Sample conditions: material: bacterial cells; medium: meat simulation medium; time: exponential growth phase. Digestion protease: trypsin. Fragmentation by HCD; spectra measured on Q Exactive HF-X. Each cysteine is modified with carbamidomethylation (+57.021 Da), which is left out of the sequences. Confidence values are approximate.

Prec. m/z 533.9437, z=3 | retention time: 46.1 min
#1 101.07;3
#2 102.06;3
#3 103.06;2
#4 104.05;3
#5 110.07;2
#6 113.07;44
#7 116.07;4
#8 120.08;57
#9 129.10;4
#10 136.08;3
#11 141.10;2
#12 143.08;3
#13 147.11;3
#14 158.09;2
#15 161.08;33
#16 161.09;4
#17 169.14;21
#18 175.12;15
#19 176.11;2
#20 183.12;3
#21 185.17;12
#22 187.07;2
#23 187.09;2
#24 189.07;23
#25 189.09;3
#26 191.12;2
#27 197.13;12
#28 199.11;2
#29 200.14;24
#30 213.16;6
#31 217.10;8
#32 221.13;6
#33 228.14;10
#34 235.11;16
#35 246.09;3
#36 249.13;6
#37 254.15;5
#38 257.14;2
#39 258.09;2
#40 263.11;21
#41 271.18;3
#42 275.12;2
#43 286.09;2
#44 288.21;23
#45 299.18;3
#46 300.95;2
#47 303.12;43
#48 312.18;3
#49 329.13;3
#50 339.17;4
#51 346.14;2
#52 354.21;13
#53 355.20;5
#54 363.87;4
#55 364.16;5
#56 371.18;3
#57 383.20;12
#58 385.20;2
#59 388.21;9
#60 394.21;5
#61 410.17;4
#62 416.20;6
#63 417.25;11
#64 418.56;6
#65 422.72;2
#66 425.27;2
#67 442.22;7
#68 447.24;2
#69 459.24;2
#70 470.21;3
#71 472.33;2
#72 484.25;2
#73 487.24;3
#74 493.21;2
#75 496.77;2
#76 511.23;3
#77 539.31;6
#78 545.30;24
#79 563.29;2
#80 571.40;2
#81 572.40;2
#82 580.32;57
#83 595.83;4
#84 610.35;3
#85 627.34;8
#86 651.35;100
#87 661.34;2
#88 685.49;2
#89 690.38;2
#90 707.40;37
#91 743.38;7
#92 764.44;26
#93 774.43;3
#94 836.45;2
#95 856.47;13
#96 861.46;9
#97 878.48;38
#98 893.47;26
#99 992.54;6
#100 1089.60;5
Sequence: FDFTPVGEPANLHR
Probability: 99%
Chemical formula: C73H106N20O21
Precursor mass error: +15.7 ppm
Matched intensity: 30%
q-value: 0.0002
Observed mass: 1598.809 Da
Marked peaks: immonium F 120.08 | y(6) 707.40 | y(8) 893.47 | y(10)^2 545.30 | b(2) 263.11 | a(2) 235.11 | y(1) 175.12 | y(6)^2 354.21 | PVGE internal 383.20 | y(4) 539.31 | y(9) 992.54 | y(10) 1089.60 | PVG internal 254.15 | TPVG internal 355.20 | DFT internal 364.16 | y(11)^2 595.83 | b(3) 410.17 | y(5) 610.35 | immonium E 102.06 | b(4) 511.23 | ANL internal 299.18 | y(2) 312.18 | y(3) 425.27 | y(7) 836.45 | y(8)^2 447.24 | b(4)-H2O 493.21 | y(6)-NH3 690.38 | y(1)-NH3 158.09 | y(9)^2 496.77 | immonium H 110.07 | DFT-H2O internal 346.14
Probably co-isolated: GMNLAYELR (2+, m/z 533.78): b(2) 189.07 | y(2) 288.21 | b(3) 303.12 | b(4) 416.20 | y(3) 417.25 | b(5) 487.24 | y(4) 580.32 | y(5) 651.35 | y(6) 764.44 | y(7) 878.48